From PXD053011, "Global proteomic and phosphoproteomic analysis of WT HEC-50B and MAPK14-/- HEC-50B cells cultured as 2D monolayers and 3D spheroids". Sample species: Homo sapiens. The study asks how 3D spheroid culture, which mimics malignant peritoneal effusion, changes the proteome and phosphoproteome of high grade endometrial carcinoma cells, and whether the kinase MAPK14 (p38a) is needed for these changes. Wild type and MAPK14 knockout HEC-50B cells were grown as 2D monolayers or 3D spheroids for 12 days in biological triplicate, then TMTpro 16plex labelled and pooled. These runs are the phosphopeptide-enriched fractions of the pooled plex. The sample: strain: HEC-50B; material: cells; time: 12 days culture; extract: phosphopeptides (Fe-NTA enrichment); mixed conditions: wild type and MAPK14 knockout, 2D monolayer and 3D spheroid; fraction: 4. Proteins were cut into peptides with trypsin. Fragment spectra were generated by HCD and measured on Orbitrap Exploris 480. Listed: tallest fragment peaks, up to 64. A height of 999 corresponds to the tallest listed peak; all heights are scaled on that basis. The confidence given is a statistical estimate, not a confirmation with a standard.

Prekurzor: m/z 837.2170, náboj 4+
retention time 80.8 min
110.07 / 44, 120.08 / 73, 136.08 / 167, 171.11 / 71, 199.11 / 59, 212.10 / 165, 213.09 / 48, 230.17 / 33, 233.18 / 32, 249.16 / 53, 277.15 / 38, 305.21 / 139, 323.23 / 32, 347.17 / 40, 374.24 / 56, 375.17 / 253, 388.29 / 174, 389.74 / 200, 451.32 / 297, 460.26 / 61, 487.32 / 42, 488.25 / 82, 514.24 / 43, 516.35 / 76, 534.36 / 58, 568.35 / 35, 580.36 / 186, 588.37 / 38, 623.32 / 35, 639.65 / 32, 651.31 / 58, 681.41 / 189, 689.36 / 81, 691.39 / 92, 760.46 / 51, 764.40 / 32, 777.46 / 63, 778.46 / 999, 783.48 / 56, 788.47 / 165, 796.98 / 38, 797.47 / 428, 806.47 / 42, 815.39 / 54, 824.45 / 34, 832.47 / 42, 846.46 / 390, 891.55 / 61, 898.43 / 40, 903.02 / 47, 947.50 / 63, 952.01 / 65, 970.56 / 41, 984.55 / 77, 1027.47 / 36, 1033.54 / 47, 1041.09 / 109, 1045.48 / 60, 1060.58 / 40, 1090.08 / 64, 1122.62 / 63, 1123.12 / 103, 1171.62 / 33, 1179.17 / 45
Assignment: (+304.21)-S(+79.97)LTETELTK(+304.21)PNYLYLLPTEK(+304.21)
Reliability: 90%
Next best: (+304.21)-SLT(+79.97)ETELTK(+304.21)PNYLYLLPTEK(+304.21) (confidence 10%)
Precursor mass error: +1.4 ppm; Backbone bonds with an ion: 12 of 19; Species: Homo sapiens; Residues the ladder does not order: S1-E4, T5-E6, L7-K9, P10-N11
Identified fragments under the best match:
110.07 / 44 n/a, 120.08 / 73 n/a, 136.08 / 167 imm Y, 171.11 / 71 internal-PT-CO, 199.11 / 59 internal-PT, 212.10 / 165 internal-PN, 213.09 / 48 n/a, 230.17 / 33 n/a, 233.18 / 32 n/a, 249.16 / 53 internal-YL-CO, 277.15 / 38 internal-YL, 305.21 / 139 whole tag, 323.23 / 32 n/a, 347.17 / 40 n/a, 374.24 / 56 n/a, 375.17 / 253 internal-PNY, 388.29 / 174 n/a, 389.74 / 200 y4++, 451.32 / 297 y1+, 460.26 / 61 n/a, 487.32 / 42 b2-H3PO4+, 488.25 / 82 internal-PNYL, 514.24 / 43 n/a, 516.35 / 76 internal-TK(+304.21)-H2O, 534.36 / 58 internal-TK(+304.21), 568.35 / 35 n/a, 580.36 / 186 y2+, 588.37 / 38 b3-H3PO4+, 623.32 / 35 n/a, 639.65 / 32 n/a, 651.31 / 58 internal-PNYLY, 681.41 / 189 y3+, 689.36 / 81 n/a, 691.39 / 92 n/a, 760.46 / 51 y4-H2O+, 764.40 / 32 internal-PNYLYL, 777.46 / 63 n/a, 778.46 / 999 y4+, 783.48 / 56 n/a, 788.47 / 165 n/a, 796.98 / 38 n/a, 797.47 / 428 b9-H3PO4++, 806.47 / 42 n/a, 815.39 / 54 b4+, 824.45 / 34 n/a, 832.47 / 42 n/a, 846.46 / 390 b9++, 891.55 / 61 y5+, 898.43 / 40 b5-H2O+, 903.02 / 47 b11-H3PO4++, 947.50 / 63 b6-H3PO4+, 952.01 / 65 b11++, 970.56 / 41 n/a, 984.55 / 77 b12-H3PO4++, 1027.47 / 36 b6-H2O+, 1033.54 / 47 b12++, 1041.09 / 109 b13-H3PO4++, 1045.48 / 60 b6+, 1060.58 / 40 b7-H3PO4+, 1090.08 / 64 b13++, 1122.62 / 63 b14-H3PO4++, 1123.12 / 103 b14-H3PO4++ M+1, 1171.62 / 33 b14++, 1179.17 / 45 b15-H3PO4++